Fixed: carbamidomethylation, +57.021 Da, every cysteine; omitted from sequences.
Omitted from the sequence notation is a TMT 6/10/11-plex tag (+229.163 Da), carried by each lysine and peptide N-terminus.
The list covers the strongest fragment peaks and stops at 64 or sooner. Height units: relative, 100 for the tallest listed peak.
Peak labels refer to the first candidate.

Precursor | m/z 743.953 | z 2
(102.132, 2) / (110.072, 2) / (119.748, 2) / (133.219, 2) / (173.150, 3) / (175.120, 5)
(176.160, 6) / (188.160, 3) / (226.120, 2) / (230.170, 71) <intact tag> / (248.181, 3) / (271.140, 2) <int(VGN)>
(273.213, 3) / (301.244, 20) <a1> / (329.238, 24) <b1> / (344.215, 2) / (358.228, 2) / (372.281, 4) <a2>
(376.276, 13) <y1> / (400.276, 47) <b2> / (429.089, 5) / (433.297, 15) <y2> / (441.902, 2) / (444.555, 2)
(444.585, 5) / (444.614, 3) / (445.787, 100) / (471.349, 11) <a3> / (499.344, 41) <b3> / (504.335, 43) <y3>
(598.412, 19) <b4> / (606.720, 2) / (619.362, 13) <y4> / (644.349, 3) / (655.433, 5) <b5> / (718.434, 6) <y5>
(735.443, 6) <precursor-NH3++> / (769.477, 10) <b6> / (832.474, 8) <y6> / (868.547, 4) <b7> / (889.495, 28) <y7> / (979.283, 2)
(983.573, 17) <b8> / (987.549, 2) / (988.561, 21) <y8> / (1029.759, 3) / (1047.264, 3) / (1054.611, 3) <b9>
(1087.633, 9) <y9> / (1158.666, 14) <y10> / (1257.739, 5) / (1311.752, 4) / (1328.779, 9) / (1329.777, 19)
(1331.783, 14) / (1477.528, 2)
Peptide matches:
1) VAVVGNVDAGK: 99%
Modified residues: only the fixed ones; Calculated monoisotopic mass: 1485.8921 Da; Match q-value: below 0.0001; Precursor neutral mass: 1485.891 Da

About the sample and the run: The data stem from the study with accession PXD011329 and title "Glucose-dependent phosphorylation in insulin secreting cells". The biological source of the sample is Rattus norvegicus. Proteolytic enzyme: trypsin. Instrument: LTQ Orbitrap Elite.